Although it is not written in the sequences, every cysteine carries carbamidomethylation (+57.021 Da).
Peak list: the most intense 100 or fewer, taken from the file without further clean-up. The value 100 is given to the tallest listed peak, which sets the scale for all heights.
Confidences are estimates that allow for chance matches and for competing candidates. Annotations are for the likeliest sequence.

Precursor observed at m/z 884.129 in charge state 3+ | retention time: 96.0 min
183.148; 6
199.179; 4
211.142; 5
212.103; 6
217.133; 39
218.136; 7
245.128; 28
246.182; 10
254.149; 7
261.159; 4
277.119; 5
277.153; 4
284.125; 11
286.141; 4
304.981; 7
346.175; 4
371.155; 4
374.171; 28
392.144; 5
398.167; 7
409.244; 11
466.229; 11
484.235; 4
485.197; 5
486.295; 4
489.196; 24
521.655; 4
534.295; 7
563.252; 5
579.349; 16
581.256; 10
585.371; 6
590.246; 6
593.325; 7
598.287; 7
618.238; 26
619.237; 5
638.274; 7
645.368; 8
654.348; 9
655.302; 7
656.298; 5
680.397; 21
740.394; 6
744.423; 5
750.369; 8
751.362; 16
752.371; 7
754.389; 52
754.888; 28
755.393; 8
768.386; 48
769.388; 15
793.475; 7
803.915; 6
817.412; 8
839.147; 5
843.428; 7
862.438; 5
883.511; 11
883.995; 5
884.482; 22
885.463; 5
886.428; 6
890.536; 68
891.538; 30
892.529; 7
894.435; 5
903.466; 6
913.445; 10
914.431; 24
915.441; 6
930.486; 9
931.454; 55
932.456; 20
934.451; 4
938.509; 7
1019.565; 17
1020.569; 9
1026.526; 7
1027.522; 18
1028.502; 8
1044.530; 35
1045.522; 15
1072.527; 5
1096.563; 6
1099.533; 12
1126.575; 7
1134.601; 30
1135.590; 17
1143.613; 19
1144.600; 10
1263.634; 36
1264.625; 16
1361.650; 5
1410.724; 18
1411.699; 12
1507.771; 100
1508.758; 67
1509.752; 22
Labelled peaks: 246.182 = y_2 +VK, 409.244 = y_3 +Y, 579.349 = y_5 +GL, 680.397 = y_6 +T, 793.475 = y_7 +L, 890.536 = y_8 +P, 1019.565 = y_9 +E, 1134.601 = y_10 +D, 1263.634 = y_11 +E, 1410.724 = y_12 +F, 1507.771 = y_13 +P, 754.389 = y_13^2, 803.915 = y_14^2 +V, 212.103 = b_2 +NP, 398.167 = b_4 +GE, 485.197 = b_5 +S, 598.287 = b_6 +L, 655.302 = b_7 +G, 768.386 = b_8 +L, 931.454 = b_9 +Y, 1044.530 = b_10 +L, 1143.613 = b_11 +V, 581.256 = b_6-NH3, 638.274 = b_7-NH3, 750.369 = b_8-H2O, 751.362 = b_8-NH3, 913.445 = b_9-H2O, 914.431 = b_9-NH3, 1026.526 = b_10-H2O, 1027.522 = b_10-NH3, 1126.575 = b_11-NH3, 740.394 = a_8, 183.148 = int(PL-CO), 211.142 = int(PL), 217.133 = int(PF-CO), 245.128 = int(PF), 277.119 = int(FE), 277.153 = int(LY), 284.125 = int(PGE), 371.155 = int(PGES), 374.171 = int(PFE), 392.144 = int(FED), 489.196 = int(PFED), 618.238 = int(PFEDE), 218.136 = int(PF-CO) M+1, 619.237 = int(PFEDE) M+1, 752.371 = b_8-NH3 M+1, 754.888 = y_13^2 M+1, 755.393 = y_13^2 M+2, 769.388 = b_8 M+1, 891.538 = y_8 M+1, 915.441 = b_9-NH3 M+1, 932.456 = b_9 M+1, 1020.569 = y_9 M+1
Best hit: NPGESLGLYLVPFEDEPLTGLYVK
Match confidence: 99%
Formula: C124H188N26O38
Theoretical neutral mass: 2649.3578 Da
Explained intensity: 71%
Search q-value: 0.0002

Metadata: Digestion of the proteins employed trypsin. The mass spectrometer used was Q Exactive HF-X, with HCD as the fragmentation method.